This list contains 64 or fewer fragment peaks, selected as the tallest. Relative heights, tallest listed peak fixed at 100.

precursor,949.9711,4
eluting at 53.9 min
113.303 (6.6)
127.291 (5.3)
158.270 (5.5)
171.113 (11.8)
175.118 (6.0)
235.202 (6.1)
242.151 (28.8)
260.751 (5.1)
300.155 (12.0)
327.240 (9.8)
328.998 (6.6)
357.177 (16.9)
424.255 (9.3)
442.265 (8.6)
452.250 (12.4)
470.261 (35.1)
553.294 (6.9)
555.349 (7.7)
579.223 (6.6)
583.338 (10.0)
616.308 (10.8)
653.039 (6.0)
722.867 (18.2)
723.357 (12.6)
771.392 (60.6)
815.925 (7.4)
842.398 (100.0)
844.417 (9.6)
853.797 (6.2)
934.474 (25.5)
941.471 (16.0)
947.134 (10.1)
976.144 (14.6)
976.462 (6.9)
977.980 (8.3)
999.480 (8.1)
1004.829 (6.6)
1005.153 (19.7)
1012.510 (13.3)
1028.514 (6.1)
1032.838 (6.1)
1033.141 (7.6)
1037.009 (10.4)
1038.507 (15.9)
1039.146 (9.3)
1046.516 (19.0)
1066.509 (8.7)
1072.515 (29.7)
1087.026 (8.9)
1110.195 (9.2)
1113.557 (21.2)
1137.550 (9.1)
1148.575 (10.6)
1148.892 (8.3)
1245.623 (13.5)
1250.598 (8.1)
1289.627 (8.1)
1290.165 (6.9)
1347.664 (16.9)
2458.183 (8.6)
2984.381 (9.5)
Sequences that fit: {"IGALDLTTSSSSSSPTTVHSPAASPPPHTAVPESAPADR": "very strong"}
Monoisotopic mass: 3795.8551 Da | Precursor mass error: +0.0 ppm | Explained intensity: 62% | Backbone bonds with an ion: 19 of 38 | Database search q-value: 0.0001 | Residues the ladder does not order: I1-G2, L4-D5, P15-H19, P21-S24, P32-E33, S34-D38
Identified fragments: 171.113 is b2; 175.118 is y1; 242.151 is b3; 300.155 is internal ALD; 357.177 is internal GALD; 442.265 is a5; 452.250 is b5-H2O; 470.261 is b5; 555.349 is a6; 583.338 is b6; 616.308 is y6; 722.867 is y14(2+); 771.392 is y15(2+); 842.398 is y8; 934.474 is y19(2+); 941.471 is y9; 977.980 is y20(2+); 1004.829 is y31(3+); 1012.510 is y10; 1028.514 is b11-H2O; 1038.507 is y32(3+); 1087.026 is y22-H2O(2+); 1113.557 is y11; 1137.550 is y23-H2O(2+); 1245.623 is y25(2+); 1250.598 is y12; 1289.627 is b14-H2O; 1347.664 is y13

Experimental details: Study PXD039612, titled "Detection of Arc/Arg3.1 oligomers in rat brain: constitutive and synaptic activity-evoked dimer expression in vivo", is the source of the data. The sample under study is from Rattus norvegicus. DSG-crosslinked tissue lysates immunoprecipitated (anti-Arc antibody or nanobody), SDS-PAGE, Coomassie-stained bands excised, in-gel trypsin digest; nanoLC C18 with Exploris 480, FAIMS (CV -45/-65 V), DDA. Digestion was done with trypsin. Instrument = Orbitrap Exploris 480; fragmentation = HCD.